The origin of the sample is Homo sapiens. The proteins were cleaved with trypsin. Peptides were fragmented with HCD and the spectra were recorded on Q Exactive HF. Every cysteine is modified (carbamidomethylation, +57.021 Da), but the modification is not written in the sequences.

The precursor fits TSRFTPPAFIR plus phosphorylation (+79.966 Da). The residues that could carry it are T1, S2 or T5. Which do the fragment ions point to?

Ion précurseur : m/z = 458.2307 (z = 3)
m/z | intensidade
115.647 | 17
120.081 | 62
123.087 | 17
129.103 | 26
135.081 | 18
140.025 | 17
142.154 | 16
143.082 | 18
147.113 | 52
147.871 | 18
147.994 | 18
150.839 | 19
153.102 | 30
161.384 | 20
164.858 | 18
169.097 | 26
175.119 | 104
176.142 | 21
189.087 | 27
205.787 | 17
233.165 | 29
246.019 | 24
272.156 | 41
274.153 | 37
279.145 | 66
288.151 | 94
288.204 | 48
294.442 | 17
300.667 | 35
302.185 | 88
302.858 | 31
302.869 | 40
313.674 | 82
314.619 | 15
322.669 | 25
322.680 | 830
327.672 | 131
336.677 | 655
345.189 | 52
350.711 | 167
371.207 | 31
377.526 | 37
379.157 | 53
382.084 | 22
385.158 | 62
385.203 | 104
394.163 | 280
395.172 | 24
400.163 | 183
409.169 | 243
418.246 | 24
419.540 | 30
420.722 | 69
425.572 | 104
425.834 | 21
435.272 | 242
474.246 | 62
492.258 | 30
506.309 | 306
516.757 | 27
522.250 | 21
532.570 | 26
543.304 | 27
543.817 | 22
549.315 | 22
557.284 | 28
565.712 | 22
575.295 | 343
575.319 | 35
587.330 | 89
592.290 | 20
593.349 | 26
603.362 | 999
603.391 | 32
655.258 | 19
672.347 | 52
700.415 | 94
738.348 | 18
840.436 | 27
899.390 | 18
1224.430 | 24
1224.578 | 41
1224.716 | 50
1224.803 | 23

Site = T5; peptide = TSRFT(+79.97)PPAFIR. Checked against b2 at 189.087, b3 at 345.189 and b4 at 492.258: T5 fits, no fit for S2. ion(s): b2 at 189.087, b3 at 345.189 and b4 at 492.258 | fits: T5 | does not fit: T1.

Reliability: confident
Fragment matches:
| m/z | ion |
|---|---|
| 120.081 | imm(F) |
| 169.097 | int PA |
| 175.119 | y1 |
| 189.087 | b2 |
| 288.151 | b5-98^2+ |
| 288.204 | y2 |
| 302.185 | y5^2+ |
| 336.677 | b6-98^2+ |
| 345.189 | b3 |
| 350.711 | y6^2+ |
| 385.203 | b7-98^2+ |
| 418.246 | y3-17 |
| 420.722 | b8-98^2+ |
| 425.572 | parent-98^3+ |
| 435.272 | y3 |
| 474.246 | b4-18 |
| 492.258 | b4 |
| 506.309 | y4 |
| 543.817 | y9-98^2+ |
| 575.295 | b5-98 |
| 587.330 | y10-98^2+ |
| 603.362 | y5 |
| 655.258 | b5-18 |
| 672.347 | b6-98 |
| 700.415 | y6 |
| 840.436 | b8-98 |